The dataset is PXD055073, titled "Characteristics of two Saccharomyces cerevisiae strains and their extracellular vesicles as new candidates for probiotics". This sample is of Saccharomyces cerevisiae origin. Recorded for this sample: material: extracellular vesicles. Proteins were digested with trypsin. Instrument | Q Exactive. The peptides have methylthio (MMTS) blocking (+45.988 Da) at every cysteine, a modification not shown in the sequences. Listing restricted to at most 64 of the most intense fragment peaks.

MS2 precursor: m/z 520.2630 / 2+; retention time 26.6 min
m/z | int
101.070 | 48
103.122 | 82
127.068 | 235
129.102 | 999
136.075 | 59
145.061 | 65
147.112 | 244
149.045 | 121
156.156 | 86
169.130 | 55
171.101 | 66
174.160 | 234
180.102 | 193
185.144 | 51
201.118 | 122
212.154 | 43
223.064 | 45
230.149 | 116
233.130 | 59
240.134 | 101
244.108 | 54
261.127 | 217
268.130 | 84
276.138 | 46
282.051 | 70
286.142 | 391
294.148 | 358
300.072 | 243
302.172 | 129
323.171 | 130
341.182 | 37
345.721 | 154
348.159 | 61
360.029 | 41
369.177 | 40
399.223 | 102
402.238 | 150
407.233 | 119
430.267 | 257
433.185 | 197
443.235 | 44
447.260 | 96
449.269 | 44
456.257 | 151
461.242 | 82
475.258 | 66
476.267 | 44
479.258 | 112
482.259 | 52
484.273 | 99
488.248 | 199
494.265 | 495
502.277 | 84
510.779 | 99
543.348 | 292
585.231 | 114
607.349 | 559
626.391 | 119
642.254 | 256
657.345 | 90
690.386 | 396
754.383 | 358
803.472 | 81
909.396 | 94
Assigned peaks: y1 +K at 147.11 | y2 +M[Oxidation] at 294.15 | y3 +I at 407.23 | y4 +S at 494.27 | y5 +I at 607.35 | y6 +M[Oxidation] at 754.38 | b3 +GDL at 286.14 | y1-18 at 129.10 | y2-64 at 230.15 | y2-18 at 276.14 | y4-64 at 430.27 | y5-64 at 543.35 | y6-64 at 690.39 | y7-64 at 803.47 | b3-18 at 268.13 | b4-64 at 369.18 | b5-64 at 482.26 | a2 at 145.06 | M[Oxidation]IS internal at 348.16 | LM[Oxidation]IS internal at 461.24
Sequences that fit:
#1 GDLM[Oxidation]ISIM[Oxidation]K [99%]
Modifications: oxidation on M4 and oxidation on M8; Elemental formula: C43H78N10O15S2; Intensity explained: 51%; Bonds covered: 6 of 8; Source protein: Glucan endo-1,3-beta-D-glucosidase 1 (DSE4, P53753); Location: 970-978; Observed mass: 1038.511 Da